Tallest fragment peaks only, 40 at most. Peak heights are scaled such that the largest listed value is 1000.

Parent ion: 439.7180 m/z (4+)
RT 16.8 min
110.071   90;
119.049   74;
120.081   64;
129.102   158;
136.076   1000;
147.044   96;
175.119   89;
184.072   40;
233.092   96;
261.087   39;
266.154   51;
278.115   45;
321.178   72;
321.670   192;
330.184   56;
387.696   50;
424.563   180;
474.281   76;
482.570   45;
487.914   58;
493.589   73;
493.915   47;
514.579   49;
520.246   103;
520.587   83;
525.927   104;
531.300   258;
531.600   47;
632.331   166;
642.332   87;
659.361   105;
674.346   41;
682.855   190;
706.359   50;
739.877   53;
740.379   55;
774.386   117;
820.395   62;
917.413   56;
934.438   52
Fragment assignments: 136.076: imm Y; 531.300: y5; 321.670: y6-NH3++; 682.855: y12++; 632.331: y11++; 774.386: y7; 659.361: y6; 175.119: y1; 642.332: y6-NH3; 474.281: y4; 493.589: y13+++; 330.184: y6++; 740.379: y13++ iso1; 739.877: y13++; 266.154: y5++; 387.696: y7++; 531.600: y14+++; 278.115: b2; 674.346: y12-NH3++; 261.087: b2-NH3
Candidate peptides: {"YNNTARYVDQGGNKR": "very strong, 99%"}
Mods: none | Monoisotopic mass: 1754.8448 Da | Matched intensity: 64% | Species: Homo sapiens | Order not fixed by the main ion series: A5-V8, G12-K14

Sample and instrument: Organisms in this study: Escherichia coli and Homo sapiens. The study asks whether proteasome-derived peptides act as antimicrobial defense peptides and how proteasome composition changes during bacterial infection. A549 lung epithelial cells were infected with Salmonella enterica for 1 or 4 hours in triplicate and analysed by whole-cell shotgun proteomics, peptidomics of proteasome-derived peptides (MAPP) and proteasome pull-down proteomics. Sample conditions: strain: A549; material: cells. Digestion protocol: none (no protease). Instrument = Orbitrap Exploris 480; fragmentation = HCD.